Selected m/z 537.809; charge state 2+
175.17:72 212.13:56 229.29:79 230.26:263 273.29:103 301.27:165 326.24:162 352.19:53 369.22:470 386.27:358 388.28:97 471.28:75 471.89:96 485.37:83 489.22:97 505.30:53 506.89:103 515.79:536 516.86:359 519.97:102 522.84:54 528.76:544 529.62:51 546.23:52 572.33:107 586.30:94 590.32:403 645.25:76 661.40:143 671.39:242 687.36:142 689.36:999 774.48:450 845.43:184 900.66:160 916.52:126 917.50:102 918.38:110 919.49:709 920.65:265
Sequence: [+229.1629]-ASTTVPGGR
Reliability: 99%
Not ruled out: -
PTMs: a TMT 6/10/11-plex tag on the N-terminus
Calculated monoisotopic mass: 1073.6032 Da
Share of listed intensity explained: 50%
Bonds covered: 6 of 8
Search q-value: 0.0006
Source protein: 6-deoxyerythronolide-B synthase EryA1 (PAPYR_2110, A0ABQ8UUU9)
Protein positions: 1511-1519
Order taken from the database: P6-G8
Marked peaks: 175.17 is y1+ | 273.29 is a1+ | 301.27 is b1+ | 386.27 is y4+ | 388.28 is b2+ | 471.28 is b3-H2O+ | 485.37 is y5+ | 489.22 is b3+ | 528.76 is prec-H2O++ | 572.33 is b4-H2O+ | 586.30 is y6+ | 590.32 is b4+ | 671.39 is b5-H2O+ | 687.36 is y7+ | 689.36 is b5+ | 774.48 is y8+ | 900.66 is b8+

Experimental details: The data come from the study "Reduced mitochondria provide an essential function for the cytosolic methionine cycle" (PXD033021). Species of origin: Paratrimastix pyriformis. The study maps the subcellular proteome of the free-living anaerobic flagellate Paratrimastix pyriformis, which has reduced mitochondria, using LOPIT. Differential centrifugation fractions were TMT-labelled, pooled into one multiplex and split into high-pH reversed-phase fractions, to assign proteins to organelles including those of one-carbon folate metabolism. Sample conditions: material: cells; tmt channels: differential centrifugation subcellular fractions (LOPIT). Protease: trypsin. Fragmentation: CID; instrument: Orbitrap Fusion. Expect fragment mass errors of up to 0.5 m/z.